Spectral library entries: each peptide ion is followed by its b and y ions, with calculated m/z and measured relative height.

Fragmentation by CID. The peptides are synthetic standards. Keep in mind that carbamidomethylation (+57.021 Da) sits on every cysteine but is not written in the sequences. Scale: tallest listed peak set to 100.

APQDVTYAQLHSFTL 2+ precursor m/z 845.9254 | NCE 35
(297.1557, 3) = b3; (380.2180, 3) = y3
(412.1827, 27) = b4; (458.7480, 2) = y8(2+)
(467.2500, 3) = y4; (511.2511, 45) = b5
(540.2797, 2) = y9(2+); (604.3090, 45) = y5
(612.2988, 33) = b6; (640.3377, 5) = y11(2+)
(656.3200, 26) = b12(2+); (697.8512, 8) = y12(2+)
(717.3930, 49) = y6; (729.8542, 38) = b13(2+)
(761.8804, 26) = y13(2+); (775.3621, 23) = b7
(780.3781, 97) = b14(2+); (810.4069, 70) = y14(2+)
(916.4887, 60) = y8; (974.4578, 26) = b9
(1079.5520, 58) = y9; (1087.5419, 22) = b10
(1180.5997, 100) = y10; (1224.6007, 29) = b11
(1279.6681, 16) = y11; (1311.6328, 7) = b12
(1394.6951, 17) = y12; (1458.7012, 12) = b13
(1522.7537, 5) = y13

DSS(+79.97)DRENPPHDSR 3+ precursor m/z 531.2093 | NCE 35
(257.6221, 7) = y4(2+); (262.1510, 62) = y2
(306.1484, 7) = y5(2+); (354.6748, 100) = y6(2+)
(370.0646, 11) = b3; (377.1779, 4) = y3
(411.6963, 27) = y7(2+); (442.6427, 9) = b7(2+)
(476.2176, 4) = y8(2+); (485.0916, 7) = b4
(491.1691, 9) = b8(2+); (514.2368, 22) = y4
(554.2681, 16) = y9(2+); (608.2250, 7) = b10(2+)
(611.2896, 29) = y5; (665.7384, 38) = b11(2+)
(695.2808, 2) = y11(2+); (708.3423, 9) = y6
(709.2545, 2) = b12(2+); (770.2352, 7) = b6
(884.2782, 16) = b7

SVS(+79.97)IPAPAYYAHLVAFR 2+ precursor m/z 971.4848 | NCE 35
(322.1874, 1) = y2; (393.2245, 5) = y3
(492.2929, 11) = y4; (570.3035, 4) = y9(2+)
(605.3770, 11) = y5; (635.2800, 2) = b6
(654.3484, 27) = y11(2+); (669.2999, 2) = b12(2+)
(689.8669, 4) = y12(2+); (725.8420, 2) = b13(2+)
(738.3933, 100) = y13(2+); (742.4359, 10) = y6
(775.3762, 3) = b14(2+); (794.9354, 48) = y14(2+)
(803.3699, 5) = b8; (813.4730, 11) = y7
(878.4346, 37) = y15(2+); (884.4290, 5) = b16(2+)
(927.9688, 15) = y16(2+); (976.5363, 7) = y8
(1129.4966, 2) = b10; (1139.5996, 7) = y9
(1210.6367, 4) = y10; (1307.6896, 24) = y11
(1337.5925, 2) = b12; (1378.7267, 6) = y12
(1450.6766, 2) = b13; (1475.7794, 50) = y13
(1549.7451, 3) = b14; (1588.8634, 2) = y14
(1767.8506, 4) = b16

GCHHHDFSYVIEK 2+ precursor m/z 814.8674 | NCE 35
(276.1554, 11) = y2; (355.1183, 14) = b3
(372.6352, 2) = b6(2+); (389.2395, 26) = y3
(443.2395, 5) = y7(2+); (446.1694, 2) = b7(2+)
(488.3079, 12) = y4; (489.6854, 4) = b8(2+)
(492.1772, 25) = b4; (500.7529, 2) = y8(2+)
(569.2824, 5) = y9(2+); (571.2170, 23) = b9(2+)
(620.7513, 77) = b10(2+); (629.2361, 21) = b5
(637.8118, 26) = y10(2+); (651.3712, 12) = y5
(677.2933, 46) = b11(2+); (706.3413, 58) = y11(2+)
(738.4033, 14) = y6; (741.8146, 100) = b12(2+)
(744.2631, 37) = b6; (786.3566, 23) = y12(2+)
(885.4716, 40) = y7; (891.3315, 9) = b7
(978.3635, 5) = b8; (1000.4986, 39) = y8
(1137.5575, 77) = y9; (1141.4269, 16) = b9
(1240.4952, 37) = b10; (1274.6165, 40) = y10
(1353.5793, 39) = b11; (1411.6753, 2) = y11
(1482.6219, 11) = b12

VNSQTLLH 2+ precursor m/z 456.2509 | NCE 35
(156.0768, 28) = y1; (214.1186, 42) = b2
(242.1499, 2) = y4(2+); (269.1608, 9) = y2
(301.1506, 9) = b3; (306.1792, 1) = y5(2+)
(349.6952, 6) = y6(2+); (382.2449, 13) = y3
(406.7167, 8) = y7(2+); (429.2092, 9) = b4
(483.2926, 26) = y4; (530.2569, 4) = b5
(611.3511, 14) = y5; (643.3409, 3) = b6
(698.3832, 100) = y6; (756.4250, 10) = b7
(812.4261, 12) = y7

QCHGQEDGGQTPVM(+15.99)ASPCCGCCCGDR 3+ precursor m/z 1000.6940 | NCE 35
(347.1674, 3) = y3; (426.1554, 3) = b3
(428.1561, 3) = b7(2+); (442.6440, 9) = y7(2+)
(456.6669, 3) = b8(2+); (483.1769, 3) = b4
(507.1980, 5) = y4; (599.7307, 5) = b11(2+)
(651.2010, 38) = y10(2+); (667.2286, 3) = y5
(694.7170, 17) = y11(2+); (697.7913, 7) = b13(2+)
(730.2356, 3) = y12(2+); (740.2781, 9) = b6
(771.3090, 9) = b14(2+); (803.7533, 16) = y13(2+)
(806.8276, 17) = b15(2+); (827.2593, 10) = y6
(850.3436, 31) = b16(2+); (853.2875, 17) = y14(2+)
(855.3050, 9) = b7; (884.2808, 21) = y7
(898.8700, 2) = b17(2+); (901.8139, 100) = y15(2+)
(912.3265, 3) = b8; (952.3378, 50) = y16(2+)
(969.3479, 28) = b9; (978.8853, 28) = b18(2+)
(1044.3114, 12) = y8; (1058.9006, 7) = b19(2+)
(1073.3885, 33) = y19(2+); (1097.4065, 7) = b10
(1130.9020, 12) = y20(2+); (1167.4266, 5) = b21(2+)
(1198.4542, 16) = b11; (1204.3420, 5) = y9
(1247.4420, 2) = b22(2+); (1301.3948, 52) = y10
(1356.4928, 3) = y24(2+); (1388.4269, 21) = y11
(1394.5753, 9) = b13; (1413.4816, 5) = b25(2+)
(1459.4640, 10) = y12; (1541.6107, 2) = b14
(1606.4994, 5) = y13; (1612.6478, 3) = b15
(1699.6799, 7) = b16; (1802.6206, 3) = y15

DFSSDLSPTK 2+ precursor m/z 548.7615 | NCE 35
(263.1026, 32) = b2; (345.2133, 25) = y3
(350.1347, 10) = b3; (417.7138, 3) = y8(2+)
(432.2453, 44) = y4; (437.1667, 2) = b4
(491.2480, 2) = y9(2+); (660.3563, 10) = y6
(665.2777, 29) = b6; (747.3883, 23) = y7
(752.3098, 17) = b7; (834.4203, 100) = y8
(950.4102, 3) = b9

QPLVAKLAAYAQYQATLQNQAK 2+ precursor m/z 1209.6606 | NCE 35
(438.2711, 2) = b4; (460.2514, 16) = y4
(509.3082, 5) = b5; (563.8346, 6) = b11(2+)
(588.3100, 25) = y5; (637.4032, 5) = b6
(682.3519, 2) = y12(2+); (701.3940, 26) = y6
(750.4872, 7) = b7; (773.4248, 1) = b14(2+)
(799.4021, 1) = y14(2+); (802.4418, 40) = y7
(808.9434, 2) = b15(2+); (821.5244, 7) = b8
(834.9207, 2) = y15(2+); (859.4672, 2) = b16(2+)
(873.4789, 51) = y8; (891.4626, 2) = y16(2+)
(892.5615, 15) = b9; (916.0093, 5) = b17(2+)
(955.5101, 20) = y17(2+); (991.0287, 14) = y18(2+)
(1001.5374, 44) = y9; (1040.5629, 14) = y19(2+)
(1055.6248, 21) = b10; (1097.1050, 16) = y20(2+)
(1101.0894, 5) = b20(2+); (1126.6619, 14) = b11
(1136.6079, 30) = b21(2+); (1145.6313, 26) = y21(2+)
(1164.6007, 70) = y10; (1254.7205, 11) = b12
(1292.6593, 54) = y11; (1363.6964, 100) = y12
(1417.7838, 6) = b13; (1526.7598, 79) = y13
(1545.8424, 14) = b14; (1597.7969, 74) = y14
(1616.8795, 7) = b15; (1668.8340, 56) = y15
(1717.9271, 4) = b16; (1781.9181, 35) = y16
(1831.0112, 5) = b17; (1910.0131, 11) = y17
(1959.0698, 5) = b18; (1981.0502, 6) = y18

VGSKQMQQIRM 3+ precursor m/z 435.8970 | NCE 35
(150.0583, 2) = y1; (157.0972, 7) = b2
(274.1547, 2) = y4(2+); (306.1594, 9) = y2
(316.1653, 5) = b6(2+); (338.1840, 3) = y5(2+)
(372.2242, 12) = b4; (380.1945, 13) = b7(2+)
(403.7042, 13) = y6(2+); (419.2435, 25) = y3
(444.2238, 4) = b8(2+); (467.7335, 1) = y7(2+)
(500.2827, 4) = b5; (531.7810, 8) = y8(2+)
(547.3021, 47) = y4; (575.2970, 53) = y9(2+)
(578.8164, 9) = b10(2+); (603.8077, 100) = y10(2+)
(631.3232, 5) = b6; (675.3607, 5) = y5
(759.3818, 2) = b7

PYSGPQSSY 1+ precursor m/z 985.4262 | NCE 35
(348.1554, 9) = b3; (405.1768, 5) = b4
(484.2038, 5) = y4; (502.2296, 6) = b5
(581.2566, 100) = y5; (630.2882, 64) = b6
(638.2780, 62) = y6; (717.3203, 72) = b7
(725.3101, 97) = y7; (804.3522, 62) = b8
(888.3734, 23) = y8

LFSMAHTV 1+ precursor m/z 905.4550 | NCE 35
(348.1918, 1) = b3; (356.1928, 18) = y3
(427.2299, 6) = y4; (550.2694, 3) = b5
(558.2704, 5) = y5; (645.3025, 13) = y6
(687.3283, 78) = b6; (788.3760, 100) = b7
(792.3709, 2) = y7

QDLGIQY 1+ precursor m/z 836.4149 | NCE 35
(244.0928, 1) = b2; (310.1397, 26) = y2
(357.1768, 7) = b3; (414.1983, 14) = b4
(423.2238, 5) = y3; (480.2453, 7) = y4
(527.2824, 85) = b5; (593.3293, 36) = y5
(655.3409, 100) = b6; (708.3563, 3) = y6